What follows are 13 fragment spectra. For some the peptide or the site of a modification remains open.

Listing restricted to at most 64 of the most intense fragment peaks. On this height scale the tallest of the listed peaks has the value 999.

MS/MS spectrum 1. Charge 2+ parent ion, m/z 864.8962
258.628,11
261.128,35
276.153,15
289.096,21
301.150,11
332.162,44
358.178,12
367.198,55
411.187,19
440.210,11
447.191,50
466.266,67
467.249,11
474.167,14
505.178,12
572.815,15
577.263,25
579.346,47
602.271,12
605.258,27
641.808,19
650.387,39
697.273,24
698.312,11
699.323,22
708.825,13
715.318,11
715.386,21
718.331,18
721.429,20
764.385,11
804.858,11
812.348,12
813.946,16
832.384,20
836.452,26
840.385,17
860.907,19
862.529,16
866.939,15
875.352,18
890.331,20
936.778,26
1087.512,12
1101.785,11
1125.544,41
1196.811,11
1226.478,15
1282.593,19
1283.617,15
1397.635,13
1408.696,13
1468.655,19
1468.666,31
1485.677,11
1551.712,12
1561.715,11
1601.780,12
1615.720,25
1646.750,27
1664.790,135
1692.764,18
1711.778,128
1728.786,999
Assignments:
y3	367.20
y4	466.27
y5	579.35
y6	650.39
y7	721.43
y8	836.45
y12	1282.59
y12(2+)	641.81
y13	1397.64
y13(2+)	699.32
y14	1468.67
y15	1615.72
b2	261.13
b3	332.16
b4	447.19
b6	605.26
y15-64	1551.71
b5-64	440.21
b8-18	875.35
a6	577.26
prec	1728.79
Best match: LM[Oxidation]ADGTC[Carbamidomethyl]QDAAIVGYK
Confidence in the match: confident
Monoisotopic mass: 1727.7859 Da; Protein match: Profilin-1 (Pfn1, P62962); Residues: 11-26; Observed mass: 1727.778 Da; Order not shown by the fragments: G5-T6, C7-Q8, G14-K16

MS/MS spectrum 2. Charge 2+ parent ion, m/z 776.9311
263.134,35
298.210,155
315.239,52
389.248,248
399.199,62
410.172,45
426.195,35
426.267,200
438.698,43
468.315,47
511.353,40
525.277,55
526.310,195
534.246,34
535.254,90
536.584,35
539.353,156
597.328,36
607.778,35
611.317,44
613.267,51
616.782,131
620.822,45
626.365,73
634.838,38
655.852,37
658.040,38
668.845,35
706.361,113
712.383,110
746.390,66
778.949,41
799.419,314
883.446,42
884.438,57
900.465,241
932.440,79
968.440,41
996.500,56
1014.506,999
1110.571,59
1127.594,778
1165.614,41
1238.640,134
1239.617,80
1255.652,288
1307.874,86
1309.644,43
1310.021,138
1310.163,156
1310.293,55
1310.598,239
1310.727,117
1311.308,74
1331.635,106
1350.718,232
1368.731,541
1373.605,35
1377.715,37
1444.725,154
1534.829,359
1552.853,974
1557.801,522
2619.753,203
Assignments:
y3	389.25
y4	526.31
y5	712.38
y6	799.42
y7	900.47
y8	1014.51
y9	1127.59
y10	1255.65
y11	1368.73
b3	298.21
b4	426.27
b5	539.35
y7-17	883.45
y8-18	996.50
y9-17	1110.57
y10-17	1238.64
y11-18	1350.72
prec	1552.85
internal-LLQI	468.32
Best match: ALLQINTSWHTLR
Confidence in the match: confident
Monoisotopic mass: 1551.8522 Da; Protein match: CCR4-NOT transcription complex subunit 1 (Cnot1, Q6ZQ08); Residues: 487-499; Observed mass: 1551.848 Da; Order not shown by the fragments: A1-L2, T11-R13

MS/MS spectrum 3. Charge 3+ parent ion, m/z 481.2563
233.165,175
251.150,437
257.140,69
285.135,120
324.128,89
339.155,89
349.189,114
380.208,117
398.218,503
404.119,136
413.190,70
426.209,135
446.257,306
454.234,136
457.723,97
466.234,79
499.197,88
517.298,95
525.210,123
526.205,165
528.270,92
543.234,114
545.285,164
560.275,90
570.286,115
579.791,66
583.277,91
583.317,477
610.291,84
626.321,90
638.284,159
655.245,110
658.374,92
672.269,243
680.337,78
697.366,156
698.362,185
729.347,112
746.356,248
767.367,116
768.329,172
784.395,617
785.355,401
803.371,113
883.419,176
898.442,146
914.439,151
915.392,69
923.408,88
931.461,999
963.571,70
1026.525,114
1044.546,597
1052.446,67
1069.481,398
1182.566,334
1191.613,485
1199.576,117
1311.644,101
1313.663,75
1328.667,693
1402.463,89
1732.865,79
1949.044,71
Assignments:
y4	446.26
y5	583.32
y6	697.37
y6(2+)	349.19
y7	784.40
y8	931.46
y8(2+)	466.23
y9	1044.55
y10	1191.61
y11	1328.67
b2	251.15
b3	398.22
b5	658.37
b10	1182.57
y6-17	680.34
y7-17	767.37
y8-17	914.44
y8-17(2+)	457.72
y9-18	1026.53
y11-17	1311.64
b3-18	380.21
b10-17(2+)	583.28
internal-HF-28	257.14
internal-HF	285.14
internal-HGE	324.13
internal-HFLF	545.29
Best match: LHFLFSNHGEIK
Confidence in the match: confident
Monoisotopic mass: 1440.7514 Da; Protein match: Lupus La protein homolog (Ssb, P32067); Residues: 248-259; Observed mass: 1440.747 Da; Order not shown by the fragments: G9-E10, I11-K12

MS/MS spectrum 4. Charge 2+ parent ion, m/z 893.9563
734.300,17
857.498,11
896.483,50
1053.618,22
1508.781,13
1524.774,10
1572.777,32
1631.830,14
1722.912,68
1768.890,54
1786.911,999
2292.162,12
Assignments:
y7	857.50
y9	1053.62
y13	1572.78
b6	734.30
y13-64	1508.78
prec	1786.91
Best match: TIEM[Oxidation]NEPVHLTFALR
Confidence in the match: tentative
Observed mass: 1785.898 Da

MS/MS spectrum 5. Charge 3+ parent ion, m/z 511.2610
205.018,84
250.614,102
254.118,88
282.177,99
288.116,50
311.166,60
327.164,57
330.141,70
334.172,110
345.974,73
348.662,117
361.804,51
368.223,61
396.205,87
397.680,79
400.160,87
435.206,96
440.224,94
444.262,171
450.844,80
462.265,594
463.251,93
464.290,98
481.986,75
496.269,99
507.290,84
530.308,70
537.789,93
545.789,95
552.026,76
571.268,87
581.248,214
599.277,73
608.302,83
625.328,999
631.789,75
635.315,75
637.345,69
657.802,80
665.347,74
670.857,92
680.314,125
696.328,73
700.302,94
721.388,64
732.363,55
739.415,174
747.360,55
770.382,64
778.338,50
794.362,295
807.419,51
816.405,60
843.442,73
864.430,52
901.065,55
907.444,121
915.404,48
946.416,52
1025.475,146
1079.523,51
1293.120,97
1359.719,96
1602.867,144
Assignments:
y4	462.27
y5	625.33
b5	581.25
b6	680.31
b7	794.36
b7(2+)	397.68
b8	907.44
y4-18	444.26
y5-17	608.30
y6-17	721.39
b8-64	843.44
internal-IYSV	463.25
Best match: AM[Oxidation]HPQVNIYSVTR
Confidence in the match: fairly confident
Monoisotopic mass: 1530.7613 Da; Protein match: Fascin (Fscn1, Q61553); Residues: 137-149; Observed mass: 1530.761 Da; Order not shown by the fragments: A1-Q5, S10-R13

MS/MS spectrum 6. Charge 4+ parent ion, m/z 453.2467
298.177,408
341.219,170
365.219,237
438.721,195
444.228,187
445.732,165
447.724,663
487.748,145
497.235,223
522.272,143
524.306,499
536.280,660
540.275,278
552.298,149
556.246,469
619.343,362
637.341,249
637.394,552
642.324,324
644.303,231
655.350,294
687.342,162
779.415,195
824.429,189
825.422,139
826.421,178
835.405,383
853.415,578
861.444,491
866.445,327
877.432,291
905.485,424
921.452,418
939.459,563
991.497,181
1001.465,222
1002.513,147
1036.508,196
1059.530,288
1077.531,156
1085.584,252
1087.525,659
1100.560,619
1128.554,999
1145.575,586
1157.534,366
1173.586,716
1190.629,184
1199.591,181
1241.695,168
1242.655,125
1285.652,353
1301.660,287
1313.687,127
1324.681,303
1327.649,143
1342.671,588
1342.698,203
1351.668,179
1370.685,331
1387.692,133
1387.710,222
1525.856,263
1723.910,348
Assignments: nothing assigned
Best match: not identified
Observed mass: 1808.958 Da

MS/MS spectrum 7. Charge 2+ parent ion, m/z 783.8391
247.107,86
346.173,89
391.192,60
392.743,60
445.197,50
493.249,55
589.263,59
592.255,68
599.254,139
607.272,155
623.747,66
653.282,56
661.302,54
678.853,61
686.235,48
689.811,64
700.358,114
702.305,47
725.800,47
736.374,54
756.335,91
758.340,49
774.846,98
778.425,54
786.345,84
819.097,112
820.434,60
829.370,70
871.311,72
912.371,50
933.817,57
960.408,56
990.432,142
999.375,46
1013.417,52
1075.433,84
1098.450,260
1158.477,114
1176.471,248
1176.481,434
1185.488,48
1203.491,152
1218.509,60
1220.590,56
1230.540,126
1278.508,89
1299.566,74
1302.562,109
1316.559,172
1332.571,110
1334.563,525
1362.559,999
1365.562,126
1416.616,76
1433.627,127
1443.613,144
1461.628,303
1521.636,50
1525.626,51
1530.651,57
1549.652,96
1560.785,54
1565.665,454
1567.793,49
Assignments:
y9	1075.43
y10	1203.49
y11	1302.56
y12(2+)	702.31
b5	607.27
b8	960.41
b10	1176.48
b11	1362.56
b12	1461.63
y10-18	1185.49
b2-18	247.11
b3-18	346.17
b5-18	589.26
b10-18	1158.48
b12-18	1443.61
a11	1334.56
a12	1433.63
Best match: YTVQDESHSEWVS
Confidence in the match: confident
Monoisotopic mass: 1565.6634 Da; Protein match: Small ribosomal subunit protein RACK1 (Rack1, P68040); Residues: 140-152; Observed mass: 1565.664 Da; Order not shown by the fragments: E6-H8, S9-E10

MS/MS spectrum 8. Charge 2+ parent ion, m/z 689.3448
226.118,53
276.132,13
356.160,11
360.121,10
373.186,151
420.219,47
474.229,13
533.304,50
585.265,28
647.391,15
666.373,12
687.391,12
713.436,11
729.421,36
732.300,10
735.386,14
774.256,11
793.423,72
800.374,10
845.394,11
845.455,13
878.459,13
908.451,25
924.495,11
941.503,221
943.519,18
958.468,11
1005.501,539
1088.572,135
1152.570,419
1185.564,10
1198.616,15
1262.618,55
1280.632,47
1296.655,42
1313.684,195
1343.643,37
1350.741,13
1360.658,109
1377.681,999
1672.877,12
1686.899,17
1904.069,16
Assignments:
y4	420.22
y5	533.30
y7	793.42
y8	908.45
y9	1005.50
y10	1152.57
y11	1280.63
b2	226.12
b3	373.19
b5	585.27
b6	732.30
b8	958.47
y7-64	729.42
y9-64	941.50
y10-64	1088.57
y11-18	1262.62
b3-17	356.16
b11-18	1185.56
prec	1377.68
internal-QF	276.13
internal-PDM[Oxidation]	360.12
Best match: PQFPDM[Oxidation]ILSASR
Confidence in the match: confident
Monoisotopic mass: 1376.6758 Da; Protein match: Small ribosomal subunit protein RACK1 (Rack1, P68040); Residues: 25-36; Observed mass: 1376.675 Da; Order not shown by the fragments: S9-R12

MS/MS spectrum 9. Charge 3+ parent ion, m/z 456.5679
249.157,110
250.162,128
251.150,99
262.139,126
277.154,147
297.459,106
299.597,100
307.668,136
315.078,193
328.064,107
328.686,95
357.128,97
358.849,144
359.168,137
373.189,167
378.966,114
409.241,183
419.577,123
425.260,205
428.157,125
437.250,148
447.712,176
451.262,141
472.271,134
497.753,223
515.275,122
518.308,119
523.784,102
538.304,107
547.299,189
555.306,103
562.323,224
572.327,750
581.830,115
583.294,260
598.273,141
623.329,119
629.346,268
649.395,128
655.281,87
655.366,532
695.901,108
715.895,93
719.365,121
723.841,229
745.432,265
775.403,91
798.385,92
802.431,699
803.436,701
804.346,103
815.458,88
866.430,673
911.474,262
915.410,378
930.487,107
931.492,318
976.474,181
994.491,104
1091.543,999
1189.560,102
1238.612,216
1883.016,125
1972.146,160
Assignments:
y3	425.26
y4	572.33
y5	719.37
y6	866.43
y7	994.49
y7(2+)	497.75
y8	1091.54
b2	277.15
y4-17	555.31
y5-64	655.37
y6-64	802.43
y7-64	930.49
a2	249.16
internal-PQF	373.19
internal-PQFM[Oxidation]FH	804.35
y6-64 13C	803.44
Best match: LYPQFM[Oxidation]FHLR
Confidence in the match: confident
Monoisotopic mass: 1366.6856 Da; Observed mass: 1366.682 Da; Order not shown by the fragments: L1-Y2, H8-R10

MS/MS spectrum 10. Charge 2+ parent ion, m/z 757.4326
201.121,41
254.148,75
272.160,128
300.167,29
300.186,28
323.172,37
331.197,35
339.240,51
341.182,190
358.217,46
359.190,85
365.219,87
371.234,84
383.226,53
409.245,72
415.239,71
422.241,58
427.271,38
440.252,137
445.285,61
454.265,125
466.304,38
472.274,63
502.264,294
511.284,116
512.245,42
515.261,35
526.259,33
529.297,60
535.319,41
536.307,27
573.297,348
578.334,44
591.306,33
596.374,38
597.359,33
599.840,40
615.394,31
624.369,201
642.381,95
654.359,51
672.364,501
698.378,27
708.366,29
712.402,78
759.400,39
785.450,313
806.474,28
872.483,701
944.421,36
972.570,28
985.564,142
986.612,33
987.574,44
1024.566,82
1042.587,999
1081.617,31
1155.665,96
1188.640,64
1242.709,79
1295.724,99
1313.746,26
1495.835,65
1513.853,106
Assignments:
y6	502.26
y7	573.30
y8	672.36
y9	785.45
y10	872.48
y11	985.56
y12	1042.59
y13	1155.67
y13(2+)	578.33
y14	1242.71
y15	1313.75
b2	201.12
b3	272.16
b4	359.19
b5	472.27
b6	529.30
b7	642.38
y8-18	654.36
y12-18	1024.57
y15-18	1295.72
b3-18	254.15
b4-18	341.18
b5-18	454.27
b6-18	511.28
b7-18	624.37
b12-18	1081.62
a4	331.20
prec	1513.85
Best match: SLASLGLSLVASGGT[Dehydrated]AK
Confidence in the match: tentative
Lower-ranked matches: SLASLGLSLVAS[Dehydrated]GGTAK [tentative]
These differ only in where the modification sits.
Protein match: Bifunctional purine biosynthesis protein ATIC (Atic, Q9CWJ9); Residues: 23-39; Observed mass: 1512.851 Da

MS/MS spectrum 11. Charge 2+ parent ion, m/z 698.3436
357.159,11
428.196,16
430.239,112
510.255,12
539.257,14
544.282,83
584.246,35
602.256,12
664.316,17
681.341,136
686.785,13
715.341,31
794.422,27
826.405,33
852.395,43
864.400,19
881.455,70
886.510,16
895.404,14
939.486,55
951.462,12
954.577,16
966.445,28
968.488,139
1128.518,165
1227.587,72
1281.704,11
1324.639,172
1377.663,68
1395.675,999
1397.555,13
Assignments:
y4	430.24
y5	544.28
y6	681.34
y7	794.42
y8	881.46
y9	968.49
y10	1128.52
y11	1227.59
y12	1324.64
b4	428.20
b6	602.26
b7	715.34
b8	852.40
b9	966.45
y6-17	664.32
y9-17	951.46
b6-18	584.25
prec	1395.68
internal-PVC[Carbamidomethyl]	357.16
Best match: APVC[Carbamidomethyl]SSIHNPTGR
Confidence in the match: confident
Monoisotopic mass: 1394.6725 Da; Protein match: Protein arginine N-methyltransferase 5 (Prmt5, Q8CIG8); Residues: 619-631; Observed mass: 1394.673 Da; Order not shown by the fragments: P10-R13

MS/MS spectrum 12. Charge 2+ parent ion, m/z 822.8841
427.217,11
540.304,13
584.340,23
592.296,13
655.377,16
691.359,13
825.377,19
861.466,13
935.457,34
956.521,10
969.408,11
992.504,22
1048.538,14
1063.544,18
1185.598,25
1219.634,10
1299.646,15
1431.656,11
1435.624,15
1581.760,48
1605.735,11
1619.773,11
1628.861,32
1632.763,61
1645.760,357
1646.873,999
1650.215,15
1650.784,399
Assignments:
b4	427.22
b5	540.30
Best match: PITDLHC[Carbamidomethyl]GFGGPM[Oxidation]AR
Confidence in the match: doubtful
Observed mass: 1643.754 Da

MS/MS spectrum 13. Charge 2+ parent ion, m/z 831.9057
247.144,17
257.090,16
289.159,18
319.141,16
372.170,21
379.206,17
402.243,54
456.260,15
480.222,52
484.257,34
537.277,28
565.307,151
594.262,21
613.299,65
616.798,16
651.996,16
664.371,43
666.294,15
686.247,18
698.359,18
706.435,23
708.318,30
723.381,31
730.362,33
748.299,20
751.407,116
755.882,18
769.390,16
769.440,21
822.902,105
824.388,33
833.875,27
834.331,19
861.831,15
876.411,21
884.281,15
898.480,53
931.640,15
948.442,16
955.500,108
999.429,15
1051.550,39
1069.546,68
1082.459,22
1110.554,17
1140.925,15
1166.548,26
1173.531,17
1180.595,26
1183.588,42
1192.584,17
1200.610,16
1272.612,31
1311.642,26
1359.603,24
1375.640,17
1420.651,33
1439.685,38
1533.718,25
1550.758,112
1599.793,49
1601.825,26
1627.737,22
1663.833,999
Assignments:
y2	289.16
y3	402.24
y4	565.31
y5	664.37
y6	751.41
y7	898.48
y8	955.50
y9	1069.55
y10	1183.59
y11	1311.64
b4	480.22
b5	594.26
b6	708.32
b9	999.43
y9-18	1051.55
y10-17	1166.55
b7-17	748.30
prec-18(2+)	822.90
internal-NGF	319.14
Best match: FGFQNNGFSVYINR
Confidence in the match: confident
Monoisotopic mass: 1661.7950 Da; Protein match: Nuclear protein localization protein 4 homolog (Nploc4, P60670); Residues: 37-50; Observed mass: 1661.797 Da; Order not shown by the fragments: F1-F3, N13-R14

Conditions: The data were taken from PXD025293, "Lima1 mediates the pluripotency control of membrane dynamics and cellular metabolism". The specimen is from Mus musculus. Cleavage enzyme: trypsin. Instrument for these spectra: timsTOF Pro. Fragment peaks have been charge-reduced to 1+ wherever their charge could be determined.